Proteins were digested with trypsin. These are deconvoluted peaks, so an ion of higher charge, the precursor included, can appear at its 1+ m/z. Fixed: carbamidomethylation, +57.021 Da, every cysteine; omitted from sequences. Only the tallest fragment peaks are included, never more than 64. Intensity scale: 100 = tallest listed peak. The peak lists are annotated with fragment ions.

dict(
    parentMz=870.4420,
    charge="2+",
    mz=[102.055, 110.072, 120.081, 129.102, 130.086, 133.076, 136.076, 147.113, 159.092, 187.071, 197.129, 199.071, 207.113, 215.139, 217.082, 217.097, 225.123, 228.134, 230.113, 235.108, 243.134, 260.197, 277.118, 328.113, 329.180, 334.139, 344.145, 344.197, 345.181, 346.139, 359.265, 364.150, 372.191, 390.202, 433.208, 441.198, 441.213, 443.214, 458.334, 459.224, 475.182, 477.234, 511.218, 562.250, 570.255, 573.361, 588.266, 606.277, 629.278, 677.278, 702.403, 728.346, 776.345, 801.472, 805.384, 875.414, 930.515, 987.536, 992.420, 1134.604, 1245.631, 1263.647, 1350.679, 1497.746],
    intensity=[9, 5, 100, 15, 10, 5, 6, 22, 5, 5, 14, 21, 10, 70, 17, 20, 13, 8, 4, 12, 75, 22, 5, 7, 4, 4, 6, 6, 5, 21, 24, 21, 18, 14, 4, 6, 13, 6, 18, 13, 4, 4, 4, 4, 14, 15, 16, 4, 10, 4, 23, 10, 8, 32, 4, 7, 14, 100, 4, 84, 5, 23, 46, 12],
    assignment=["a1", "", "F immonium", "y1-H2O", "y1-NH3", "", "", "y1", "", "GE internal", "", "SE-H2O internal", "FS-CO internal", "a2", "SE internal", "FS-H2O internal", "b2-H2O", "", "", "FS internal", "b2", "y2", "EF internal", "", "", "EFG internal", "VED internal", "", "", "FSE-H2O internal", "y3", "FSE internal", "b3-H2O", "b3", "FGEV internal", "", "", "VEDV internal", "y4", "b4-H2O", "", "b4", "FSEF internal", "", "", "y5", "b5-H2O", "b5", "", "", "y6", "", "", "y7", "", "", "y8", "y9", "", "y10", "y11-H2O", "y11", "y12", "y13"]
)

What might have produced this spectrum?
ELFSEFGEVEDVVIK, probability 0.99

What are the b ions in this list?
b2, b3, b4 and b5.

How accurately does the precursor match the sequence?
Calc. m/z 870.4405, error +1.7 ppm.